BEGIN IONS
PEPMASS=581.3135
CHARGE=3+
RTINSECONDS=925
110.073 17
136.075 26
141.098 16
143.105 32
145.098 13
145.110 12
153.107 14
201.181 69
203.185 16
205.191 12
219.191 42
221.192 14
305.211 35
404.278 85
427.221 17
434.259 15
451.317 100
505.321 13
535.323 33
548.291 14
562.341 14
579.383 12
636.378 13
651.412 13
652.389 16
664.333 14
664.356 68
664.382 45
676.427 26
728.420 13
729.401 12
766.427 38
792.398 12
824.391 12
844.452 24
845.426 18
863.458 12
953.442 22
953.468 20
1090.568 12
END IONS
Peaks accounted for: y1 +K[iTRAQ8plex] at 451.317; y2 +Q at 579.383; y3 +P at 676.427; b1 +[iTRAQ8plex]-E at 434.259; b2 +N at 548.291; b5 +FEE at 953.442; y2-NH3 at 562.341; intact tag at 305.211
Peptide matches:
  [iTRAQ8plex]-ENFEELPQK[iTRAQ8plex], 0.99
Calculated mass: 1740.9508 Da; Error: -18.4 ppm; From protein: Enoyl reductase (ER) domain-containing protein (Ahy_B05g075796, A0A444Z207); Residues: 244-252; Neutral mass: 1740.919 Da; Stretches of unproven order: F3-E5

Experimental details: The sample was sourced from Arachis hypogaea. The sample: run type: fraction series; material: shell; extract: high-pH reversed-phase peptide fraction; itraq channels: mixed treatment conditions. The proteins were cleaved with trypsin. Instrument used: TripleTOF 5600.